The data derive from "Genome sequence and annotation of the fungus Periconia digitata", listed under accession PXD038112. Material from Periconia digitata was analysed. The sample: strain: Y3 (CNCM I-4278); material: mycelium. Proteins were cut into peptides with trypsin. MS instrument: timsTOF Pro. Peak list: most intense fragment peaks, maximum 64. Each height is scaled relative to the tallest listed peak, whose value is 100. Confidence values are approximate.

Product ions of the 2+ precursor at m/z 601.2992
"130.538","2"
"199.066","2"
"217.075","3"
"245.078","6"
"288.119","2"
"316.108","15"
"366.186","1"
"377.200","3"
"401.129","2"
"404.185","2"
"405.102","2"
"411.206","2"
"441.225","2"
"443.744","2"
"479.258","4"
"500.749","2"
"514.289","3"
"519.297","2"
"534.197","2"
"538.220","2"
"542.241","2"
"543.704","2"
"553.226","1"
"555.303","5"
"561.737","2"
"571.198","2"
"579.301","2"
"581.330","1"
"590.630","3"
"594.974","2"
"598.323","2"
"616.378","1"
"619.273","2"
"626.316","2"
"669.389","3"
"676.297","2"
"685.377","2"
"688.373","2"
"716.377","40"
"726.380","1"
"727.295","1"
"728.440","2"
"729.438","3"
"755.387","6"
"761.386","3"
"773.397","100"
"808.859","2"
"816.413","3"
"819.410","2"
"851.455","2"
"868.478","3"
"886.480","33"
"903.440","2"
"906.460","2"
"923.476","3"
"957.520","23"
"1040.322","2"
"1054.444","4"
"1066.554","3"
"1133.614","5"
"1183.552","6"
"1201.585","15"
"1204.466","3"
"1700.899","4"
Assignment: DEALGPEITEK
Match confidence: 99%
Mods: none
Elemental formula: C51H84N12O21
Theoretical neutral mass: 1200.5874 Da
Precursor error: -3.0 ppm
Bond coverage: 5 of 10
Protein match: Bifunctional cytochrome P450/NADPH--P450 reductase (PDIGIT_LOCUS1209, A0A9W4U2V0)
Protein positions: 798-808
Residues whose order the peaks leave open: D1-E2, P6-I8, T9-K11
What each peak is:
377.200 → y3
716.377 → y6
773.397 → y7
886.480 → y8
443.744 → y8 2+
957.520 → y9
479.258 → y9 2+
245.078 → b2
316.108 → b3
755.387 → y7-H2O
868.478 → y8-H2O
288.119 → a3
1201.585 → parent